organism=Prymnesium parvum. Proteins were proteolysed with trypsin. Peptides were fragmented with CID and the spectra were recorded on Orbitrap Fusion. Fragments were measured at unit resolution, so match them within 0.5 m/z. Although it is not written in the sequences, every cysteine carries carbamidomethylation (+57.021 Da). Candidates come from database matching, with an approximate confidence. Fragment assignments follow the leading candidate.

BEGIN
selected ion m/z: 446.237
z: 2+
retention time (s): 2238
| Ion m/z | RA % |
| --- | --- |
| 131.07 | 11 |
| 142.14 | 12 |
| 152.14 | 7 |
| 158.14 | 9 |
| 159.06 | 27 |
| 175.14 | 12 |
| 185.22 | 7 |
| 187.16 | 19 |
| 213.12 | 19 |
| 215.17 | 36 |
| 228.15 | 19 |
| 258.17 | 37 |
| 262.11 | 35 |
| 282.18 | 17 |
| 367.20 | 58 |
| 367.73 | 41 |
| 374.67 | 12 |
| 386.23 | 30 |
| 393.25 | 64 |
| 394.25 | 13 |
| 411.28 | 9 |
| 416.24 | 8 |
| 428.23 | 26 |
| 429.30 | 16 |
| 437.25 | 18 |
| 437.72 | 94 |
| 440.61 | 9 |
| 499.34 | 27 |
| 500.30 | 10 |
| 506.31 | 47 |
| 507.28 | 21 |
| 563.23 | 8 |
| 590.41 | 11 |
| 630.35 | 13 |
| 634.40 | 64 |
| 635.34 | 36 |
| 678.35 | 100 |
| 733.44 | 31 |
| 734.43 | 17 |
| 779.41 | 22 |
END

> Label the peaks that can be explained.
175.14 = y1, 262.11 = y2, 393.25 = y3, 506.31 = y4, 634.40 = y5, 733.44 = y6, 367.20 = y6 2+, 159.06 = b2, 258.17 = b3, 386.23 = b4, 499.34 = b5, 630.35 = b6, 158.14 = y1-NH3, 131.07 = a2, 437.72 = precursor-H2O 2+, 394.25 = y3 iso1, 500.30 = b5 iso1, 507.28 = y4 iso1, 734.43 = y6 iso1

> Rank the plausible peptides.
SAVQIMSR
Conf.: confident

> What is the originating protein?
Pyruvate kinase (AB1Y20_000413, A0AB34K904), residues 357 to 364.

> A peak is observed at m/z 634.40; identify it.
It is y5 at m/z 634.40: the last 5 residues (QIMSR), charge 1+.

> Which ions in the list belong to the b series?
b2, b3, b4, b5 and b6.

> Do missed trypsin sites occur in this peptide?
No.